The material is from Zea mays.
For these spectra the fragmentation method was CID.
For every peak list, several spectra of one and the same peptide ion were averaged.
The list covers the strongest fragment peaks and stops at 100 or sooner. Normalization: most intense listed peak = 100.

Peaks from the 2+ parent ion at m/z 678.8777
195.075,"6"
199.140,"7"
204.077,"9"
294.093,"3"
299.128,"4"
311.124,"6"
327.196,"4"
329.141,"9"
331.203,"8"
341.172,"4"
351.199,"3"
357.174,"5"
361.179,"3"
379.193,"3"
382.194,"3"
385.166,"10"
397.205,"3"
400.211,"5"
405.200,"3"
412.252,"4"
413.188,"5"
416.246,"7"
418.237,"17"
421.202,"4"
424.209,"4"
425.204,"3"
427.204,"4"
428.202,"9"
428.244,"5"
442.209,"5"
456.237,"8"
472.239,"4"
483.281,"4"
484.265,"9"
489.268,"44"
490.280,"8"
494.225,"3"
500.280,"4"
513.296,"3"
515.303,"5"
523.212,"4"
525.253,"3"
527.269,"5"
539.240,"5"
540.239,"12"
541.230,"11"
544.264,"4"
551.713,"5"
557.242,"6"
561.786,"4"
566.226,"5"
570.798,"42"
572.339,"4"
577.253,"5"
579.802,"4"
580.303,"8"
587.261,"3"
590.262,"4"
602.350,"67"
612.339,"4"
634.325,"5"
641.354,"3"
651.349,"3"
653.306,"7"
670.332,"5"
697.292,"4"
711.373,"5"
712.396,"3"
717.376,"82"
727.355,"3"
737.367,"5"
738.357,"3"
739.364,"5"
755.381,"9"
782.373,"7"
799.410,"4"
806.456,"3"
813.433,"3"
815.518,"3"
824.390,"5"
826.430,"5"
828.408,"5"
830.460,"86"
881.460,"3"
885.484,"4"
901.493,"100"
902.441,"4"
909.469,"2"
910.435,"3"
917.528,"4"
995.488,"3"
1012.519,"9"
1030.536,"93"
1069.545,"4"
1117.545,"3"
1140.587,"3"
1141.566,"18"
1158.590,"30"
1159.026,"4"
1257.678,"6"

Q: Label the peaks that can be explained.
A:
ion	m/z
y3 +VGR	331.203
y4 +S	418.237
y5 +A	489.268
y6 +L	602.350
y7 +D	717.376
y8 +L	830.460
y9 +A	901.493
y10 +E	1030.536
y11 +Q	1158.590
y11^2	579.802
b2 +VV	199.140
b3 +Q	327.196
b4 +E	456.237
b5 +A	527.269
b7 +LD	755.381
y5-17	472.239
y8-17	813.433
y10-18	1012.519
y11-18	1140.587
y11-17	1141.566
y11-18^2	570.798
b7-18	737.367
b7-17	738.357
a4	428.244
internal-QEA-18	311.124
internal-QEA	329.141
internal-VQE	357.174
internal-VQEA	428.202
y5 iso1	490.280

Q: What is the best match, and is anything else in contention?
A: VVQEALDLASVGR
Assignment confidence: very strong, 99%
Lower-ranked matches: none close

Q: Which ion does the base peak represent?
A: m/z 901.493 = y9; the last 9 residues (ALDLASVGR), charge 1+.

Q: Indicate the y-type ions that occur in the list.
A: y3, y4, y5, y6, y7, y8, y9, y10 and y11.

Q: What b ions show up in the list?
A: b2, b3, b4, b5 and b7.

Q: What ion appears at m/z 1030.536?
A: The signal at m/z 1030.536 is annotated y10: the last 10 residues (EALDLASVGR), charge 1+.